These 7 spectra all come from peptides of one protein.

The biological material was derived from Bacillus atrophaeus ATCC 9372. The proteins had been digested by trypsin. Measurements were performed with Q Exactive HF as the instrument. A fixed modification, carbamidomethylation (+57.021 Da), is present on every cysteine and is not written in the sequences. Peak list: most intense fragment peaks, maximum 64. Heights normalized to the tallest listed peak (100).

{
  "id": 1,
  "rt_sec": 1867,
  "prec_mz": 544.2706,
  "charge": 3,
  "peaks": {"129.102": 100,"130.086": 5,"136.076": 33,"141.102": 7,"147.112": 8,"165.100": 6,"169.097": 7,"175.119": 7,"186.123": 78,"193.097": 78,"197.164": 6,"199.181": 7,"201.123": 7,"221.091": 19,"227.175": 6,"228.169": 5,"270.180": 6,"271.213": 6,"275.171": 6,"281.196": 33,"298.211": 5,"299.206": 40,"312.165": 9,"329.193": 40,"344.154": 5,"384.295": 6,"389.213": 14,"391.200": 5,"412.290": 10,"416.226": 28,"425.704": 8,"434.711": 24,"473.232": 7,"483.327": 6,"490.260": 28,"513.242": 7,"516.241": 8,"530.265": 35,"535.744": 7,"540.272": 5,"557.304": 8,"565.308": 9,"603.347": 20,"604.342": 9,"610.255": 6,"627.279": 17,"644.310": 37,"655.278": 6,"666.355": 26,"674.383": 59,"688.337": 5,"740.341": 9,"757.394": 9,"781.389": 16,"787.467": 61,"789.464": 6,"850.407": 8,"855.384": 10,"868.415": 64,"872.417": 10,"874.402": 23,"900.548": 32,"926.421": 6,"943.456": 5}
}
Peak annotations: 175.12 y1, 329.19 y3, 165.10 y3(2+), 416.23 y4, 530.27 y5, 644.31 y6, 757.39 y7, 872.42 y8, 943.46 y9, 228.17 b2, 557.30 b5, 688.34 b6, 874.40 b8, 312.17 y3-NH3, 513.24 y5-NH3, 627.28 y6-NH3, 855.38 y8-NH3, 926.42 y9-NH3, 540.27 b5-NH3
Peptide: VKNSQMADLNNSPGR, probability 99%

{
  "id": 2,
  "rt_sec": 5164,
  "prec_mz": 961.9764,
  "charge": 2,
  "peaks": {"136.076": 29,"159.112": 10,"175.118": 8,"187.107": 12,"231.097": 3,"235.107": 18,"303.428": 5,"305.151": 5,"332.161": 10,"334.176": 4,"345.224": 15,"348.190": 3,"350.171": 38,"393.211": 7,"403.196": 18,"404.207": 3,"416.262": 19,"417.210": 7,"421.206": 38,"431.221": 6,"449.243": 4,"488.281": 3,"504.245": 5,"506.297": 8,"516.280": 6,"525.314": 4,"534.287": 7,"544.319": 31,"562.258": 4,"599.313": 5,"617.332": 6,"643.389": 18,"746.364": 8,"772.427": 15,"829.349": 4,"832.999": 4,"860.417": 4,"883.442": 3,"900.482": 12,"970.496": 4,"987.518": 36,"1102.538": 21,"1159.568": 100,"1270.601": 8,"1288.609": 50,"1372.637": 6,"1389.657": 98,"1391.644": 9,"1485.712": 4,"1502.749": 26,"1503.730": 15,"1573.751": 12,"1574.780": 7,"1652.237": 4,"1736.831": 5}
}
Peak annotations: 175.12 y1, 345.22 y3, 416.26 y4, 544.32 y5, 643.39 y6, 772.43 y7, 900.48 y8, 987.52 y9, 1102.54 y10, 1159.57 y11, 1288.61 y12, 1389.66 y13, 1502.75 y14, 1736.83 y16, 187.11 b2, 350.17 b3, 421.21 b4, 534.29 b5, 970.50 y9-NH3, 1270.60 y12-H2O, 1372.64 y13-NH3, 1485.71 y14-NH3, 860.42 y16-NH3(2+), 332.16 b3-H2O, 403.20 b4-H2O, 516.28 b5-H2O, 617.33 b6-H2O, 746.36 b7-H2O, 159.11 a2, 393.21 a4, 506.30 a5, 231.10 internal-TE, 235.11 internal-YA, 334.18 internal-VYA, 348.19 internal-YAL, 136.08 imm. Y
Peptide: SVYALTEGDSQEVQAGLR, probability 99%

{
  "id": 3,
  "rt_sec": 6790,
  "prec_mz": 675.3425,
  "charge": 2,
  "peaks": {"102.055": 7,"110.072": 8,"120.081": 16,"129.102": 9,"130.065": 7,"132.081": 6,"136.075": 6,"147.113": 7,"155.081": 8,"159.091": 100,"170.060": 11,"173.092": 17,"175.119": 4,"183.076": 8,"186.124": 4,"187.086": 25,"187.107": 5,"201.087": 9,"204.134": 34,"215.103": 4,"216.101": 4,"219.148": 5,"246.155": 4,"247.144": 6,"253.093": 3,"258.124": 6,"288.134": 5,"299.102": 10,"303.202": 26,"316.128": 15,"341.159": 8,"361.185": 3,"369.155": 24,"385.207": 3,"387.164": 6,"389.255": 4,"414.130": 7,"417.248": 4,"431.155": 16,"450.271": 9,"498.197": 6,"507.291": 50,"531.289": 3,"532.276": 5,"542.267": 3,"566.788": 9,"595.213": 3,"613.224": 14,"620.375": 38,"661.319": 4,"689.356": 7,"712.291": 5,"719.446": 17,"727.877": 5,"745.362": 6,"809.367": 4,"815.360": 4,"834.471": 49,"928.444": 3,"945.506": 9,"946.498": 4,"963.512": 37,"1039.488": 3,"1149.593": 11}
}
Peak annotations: 147.11 y1, 204.13 y2, 303.20 y3, 450.27 y4, 507.29 y5, 620.38 y6, 719.45 y7, 834.47 y8, 963.51 y9, 1149.59 y10, 201.09 b2, 387.16 b3, 129.10 y1-H2O, 186.12 y2-H2O, 187.11 y2-NH3, 945.51 y9-H2O, 566.79 y10-NH3(2+), 183.08 b2-H2O, 369.16 b3-H2O, 498.20 b4-H2O, 613.22 b5-H2O, 712.29 b6-H2O, 102.06 a1, 173.09 a2, 215.10 internal-DV, 219.15 internal-FV-CO, 247.14 internal-FV, 258.12 internal-AW, 288.13 internal-WE-CO, 316.13 internal-WE, 361.19 internal-GFVG, 385.21 internal-DVIG, 417.25 internal-VIGF, 431.16 internal-WED, 120.08 imm. F, 159.09 imm. W
Peptide: EAWEDVIGFVGK, probability 99%

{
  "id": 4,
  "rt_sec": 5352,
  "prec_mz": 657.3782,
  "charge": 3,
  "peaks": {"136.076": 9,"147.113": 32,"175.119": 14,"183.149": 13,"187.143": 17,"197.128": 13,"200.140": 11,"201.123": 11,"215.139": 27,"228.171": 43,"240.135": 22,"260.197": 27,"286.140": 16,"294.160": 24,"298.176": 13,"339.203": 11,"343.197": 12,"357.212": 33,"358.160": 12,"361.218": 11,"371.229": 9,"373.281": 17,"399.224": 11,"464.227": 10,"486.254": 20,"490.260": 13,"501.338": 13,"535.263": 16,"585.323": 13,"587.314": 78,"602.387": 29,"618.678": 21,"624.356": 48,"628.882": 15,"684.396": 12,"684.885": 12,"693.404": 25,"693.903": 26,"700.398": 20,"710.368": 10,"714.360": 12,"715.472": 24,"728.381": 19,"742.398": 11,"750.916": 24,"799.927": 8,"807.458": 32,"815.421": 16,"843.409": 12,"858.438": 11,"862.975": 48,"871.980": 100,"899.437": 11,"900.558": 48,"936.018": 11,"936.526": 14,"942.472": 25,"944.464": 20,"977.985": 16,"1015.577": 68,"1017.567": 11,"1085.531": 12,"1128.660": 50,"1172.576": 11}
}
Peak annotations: 147.11 y1, 260.20 y2, 373.28 y3, 187.14 y3(2+), 501.34 y4, 602.39 y5, 715.47 y6, 900.56 y8, 1015.58 y9, 1128.66 y10, 628.88 y11(2+), 693.40 y12(2+), 750.92 y13(2+), 807.46 y14(2+), 871.98 y15(2+), 936.02 y16(2+), 624.36 y16(3+), 228.17 b2, 357.21 b3, 585.32 b5, 714.36 b6, 684.40 y12-H2O(2+), 742.40 y13-NH3(2+), 862.98 y15-H2O(2+), 339.20 b3-H2O, 197.13 internal-LT-H2O, 215.14 internal-LT, 286.14 internal-LDG, 343.20 internal-QLT, 358.16 internal-EID, 371.23 internal-KEI, 486.25 internal-KEID, 693.90 y12(2+) M+1, 936.53 y16(2+) M+1
Peptide: VKEIDEKLDGQLTQLLK, probability 99%

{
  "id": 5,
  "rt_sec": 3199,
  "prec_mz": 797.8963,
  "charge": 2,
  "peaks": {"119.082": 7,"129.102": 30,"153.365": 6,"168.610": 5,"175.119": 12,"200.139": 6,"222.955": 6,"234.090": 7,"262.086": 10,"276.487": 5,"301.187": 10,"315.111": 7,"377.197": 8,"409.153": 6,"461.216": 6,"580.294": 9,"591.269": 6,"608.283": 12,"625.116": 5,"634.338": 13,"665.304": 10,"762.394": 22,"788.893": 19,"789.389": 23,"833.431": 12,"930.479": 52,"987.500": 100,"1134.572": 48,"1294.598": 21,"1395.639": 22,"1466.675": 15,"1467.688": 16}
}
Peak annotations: 175.12 y1, 377.20 y3, 634.34 y6, 762.39 y8, 833.43 y9, 930.48 y10, 987.50 y11, 1134.57 y12, 1294.60 y13, 1395.64 y14, 1466.68 y15, 200.14 b2, 301.19 b3, 461.22 b4, 608.28 b5, 665.30 b6, 591.27 b5-NH3, 788.89 parent-H2O(2+), 789.39 parent-NH3(2+), 234.09 internal-TC-CO, 262.09 internal-TC, 409.15 internal-TCF, 1467.69 y15 M+1
Peptide: KATCFGPAGATGVMAR, probability 99%

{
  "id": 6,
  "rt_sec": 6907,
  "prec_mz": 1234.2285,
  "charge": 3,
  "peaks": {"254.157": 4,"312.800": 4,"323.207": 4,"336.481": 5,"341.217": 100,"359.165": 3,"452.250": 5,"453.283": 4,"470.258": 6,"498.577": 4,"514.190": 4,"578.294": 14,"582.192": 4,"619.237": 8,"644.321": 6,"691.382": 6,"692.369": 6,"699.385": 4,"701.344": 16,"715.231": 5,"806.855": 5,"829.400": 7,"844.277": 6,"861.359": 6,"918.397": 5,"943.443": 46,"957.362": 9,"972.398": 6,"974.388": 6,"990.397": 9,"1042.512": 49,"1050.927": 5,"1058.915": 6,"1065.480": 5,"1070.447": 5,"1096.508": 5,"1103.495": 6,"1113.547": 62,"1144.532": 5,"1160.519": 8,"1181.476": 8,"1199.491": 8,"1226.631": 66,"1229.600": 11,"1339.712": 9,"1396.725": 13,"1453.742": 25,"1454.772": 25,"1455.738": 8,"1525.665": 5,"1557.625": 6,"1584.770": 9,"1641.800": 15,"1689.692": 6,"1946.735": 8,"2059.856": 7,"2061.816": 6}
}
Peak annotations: 341.22 y3, 470.26 y4, 644.32 y6, 701.34 y7, 829.40 y8, 943.44 y9, 1042.51 y10, 1113.55 y11, 1226.63 y12, 1339.71 y13, 1396.73 y14, 1453.74 y15, 1641.80 y17, 715.23 b5, 844.28 b6, 957.36 b7, 1070.45 b8, 1199.49 b9, 1557.63 b12, 1946.74 b15, 2059.86 b16, 1181.48 b20(2+), 323.21 y3-H2O, 452.25 y4-H2O, 1096.51 y11-NH3
Peptide: YDFECEILEKDDMEELGMGGILAVNQGSSEPPK, probability 99%

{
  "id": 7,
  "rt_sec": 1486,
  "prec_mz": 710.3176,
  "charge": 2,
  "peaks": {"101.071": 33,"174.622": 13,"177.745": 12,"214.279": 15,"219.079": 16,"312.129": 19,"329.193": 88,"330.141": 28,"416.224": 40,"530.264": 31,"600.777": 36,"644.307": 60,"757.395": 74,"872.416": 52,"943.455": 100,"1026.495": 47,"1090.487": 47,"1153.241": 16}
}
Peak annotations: 329.19 y3, 416.22 y4, 530.26 y5, 644.31 y6, 757.40 y7, 872.42 y8, 943.46 y9, 1090.49 y10, 330.14 b3, 1026.50 y10-CH4SO, 600.78 y11-H2O(2+), 312.13 b3-H2O, 219.08 internal-M[+15.9949]A, 101.07 imm. Q
Peptide: NSQM[+15.9949]ADLNNSPGR, probability 99%

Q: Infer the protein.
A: Probable cytosol aminopeptidase (pepA, A0ABN3ZFQ5).

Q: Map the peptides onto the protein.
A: VKEIDEKLDGQLTQLLK (28-44), SVYALTEGDSQEVQAGLR (152-169), YDFECEILEKDDMEELGMGGILAVNQGSSEPPK (208-240), EAWEDVIGFVGK (250-261), VKNSQMADLNNSPGR (421-435), NSQMADLNNSPGR (423-435), KATCFGPAGATGVMAR (468-483).

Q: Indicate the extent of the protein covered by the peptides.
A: Together they cover 111 out of 499 residues (22%).